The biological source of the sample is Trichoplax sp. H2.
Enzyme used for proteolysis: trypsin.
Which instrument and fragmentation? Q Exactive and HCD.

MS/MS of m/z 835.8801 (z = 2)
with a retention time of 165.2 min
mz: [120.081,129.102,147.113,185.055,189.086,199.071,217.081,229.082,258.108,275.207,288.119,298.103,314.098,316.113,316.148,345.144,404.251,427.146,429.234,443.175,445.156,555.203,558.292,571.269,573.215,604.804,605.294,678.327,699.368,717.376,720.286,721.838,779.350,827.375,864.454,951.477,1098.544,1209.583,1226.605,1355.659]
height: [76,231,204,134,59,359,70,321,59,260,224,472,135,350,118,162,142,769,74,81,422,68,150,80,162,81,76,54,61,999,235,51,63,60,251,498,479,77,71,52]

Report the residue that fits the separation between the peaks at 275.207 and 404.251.
The residue matching the gap of 129.044 is glutamate (E), residue mass 129.043.

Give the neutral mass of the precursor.
1669.746 Da. Working: subtract the proton mass 1.00728 from the m/z, then multiply by 2.

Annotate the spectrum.
* 120.081 = imm. F
* 129.102 = y1-H2O
* 147.113 = y1
* 189.086 = SE-CO internal
* 199.071 = SE-H2O internal
* 217.081 = SE internal
* 229.082 = b2
* 258.108 = EQ internal
* 275.207 = y2
* 288.119 = a3
* 298.103 = b3-H2O
* 316.113 = b3
* 404.251 = y3
* 427.146 = b4-H2O
* 443.175 = PSEE internal
* 445.156 = b4
* 555.203 = b5-H2O
* 571.269 = PSEEK internal
* 573.215 = b5
* 604.804 = y10-H2O^2
* 605.294 = y10-NH3^2
* 678.327 = y11^2
* 699.368 = y6-H2O
* 717.376 = y6
* 720.286 = b6
* 721.838 = y12^2
* 779.350 = y13^2
* 951.477 = y8
* 1098.544 = y9
* 1209.583 = y10-NH3
* 1226.605 = y10

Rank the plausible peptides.
(ac)-ADSEQFSFPSEEKK, 0.99

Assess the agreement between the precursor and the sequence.
Using the theoretical m/z of 835.8808, one obtains an error of -0.9 ppm.

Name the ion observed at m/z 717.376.
You are looking at y6 at m/z 717.376, which corresponds to the last 6 residues (PSEEKK), charge 1+.

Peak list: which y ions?
y1, y2, y3, y6, y8, y9, y10, y11, y12 and y13.

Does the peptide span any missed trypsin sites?
Yes: after K13 (1 in all).